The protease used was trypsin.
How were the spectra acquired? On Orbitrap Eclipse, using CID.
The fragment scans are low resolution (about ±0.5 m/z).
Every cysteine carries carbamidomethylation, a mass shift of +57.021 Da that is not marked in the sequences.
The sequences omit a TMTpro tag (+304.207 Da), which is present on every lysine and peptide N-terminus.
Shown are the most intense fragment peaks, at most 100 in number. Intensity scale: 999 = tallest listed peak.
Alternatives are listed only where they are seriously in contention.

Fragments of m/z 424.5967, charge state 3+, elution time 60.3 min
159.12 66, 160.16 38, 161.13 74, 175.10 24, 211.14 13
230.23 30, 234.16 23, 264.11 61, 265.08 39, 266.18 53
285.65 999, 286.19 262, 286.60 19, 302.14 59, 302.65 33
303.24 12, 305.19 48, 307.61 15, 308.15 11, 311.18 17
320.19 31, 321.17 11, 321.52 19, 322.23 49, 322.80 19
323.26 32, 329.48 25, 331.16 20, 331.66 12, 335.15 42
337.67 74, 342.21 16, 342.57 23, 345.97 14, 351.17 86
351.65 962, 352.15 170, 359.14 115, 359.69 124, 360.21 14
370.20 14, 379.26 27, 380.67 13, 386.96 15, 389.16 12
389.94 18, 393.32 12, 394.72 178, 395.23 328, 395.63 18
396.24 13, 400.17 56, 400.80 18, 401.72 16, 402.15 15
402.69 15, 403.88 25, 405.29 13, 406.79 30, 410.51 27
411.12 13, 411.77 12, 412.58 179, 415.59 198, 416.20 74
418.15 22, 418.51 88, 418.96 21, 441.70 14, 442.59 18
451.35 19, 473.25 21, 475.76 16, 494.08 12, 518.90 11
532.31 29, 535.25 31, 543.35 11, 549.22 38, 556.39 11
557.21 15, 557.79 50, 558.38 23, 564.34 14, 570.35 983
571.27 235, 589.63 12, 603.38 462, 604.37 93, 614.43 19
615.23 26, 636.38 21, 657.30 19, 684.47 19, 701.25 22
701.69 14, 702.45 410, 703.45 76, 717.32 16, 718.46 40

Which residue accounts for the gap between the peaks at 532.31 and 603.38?
With a residue mass of 71.04, alanine (A) matches the gap of 71.07.

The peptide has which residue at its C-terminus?
It is arginine (R).

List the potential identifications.
VAGAVPGLQR
Posterior probability: 99%

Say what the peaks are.
- y1, 175.10
- y3, 416.20
- y4, 473.25
- y5, 570.35
- y5++, 285.65
- b3, 532.31
- b4, 603.38
- b5, 702.45
- b5++, 351.65
- y5 isotope, 571.27
- b4 isotope, 604.37
- b5 isotope, 703.45

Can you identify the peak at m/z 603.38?
m/z 603.38, ion b4, the first 4 residues (VAGA), charge 1+.

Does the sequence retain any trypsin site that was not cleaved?
No missed cleavages.

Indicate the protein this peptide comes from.
Carbon monoxide oxidation accessory protein CoxG (KY5_4251, A0A291QC30), residues 24 to 33.

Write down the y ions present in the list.
y1, y3, y4 and y5.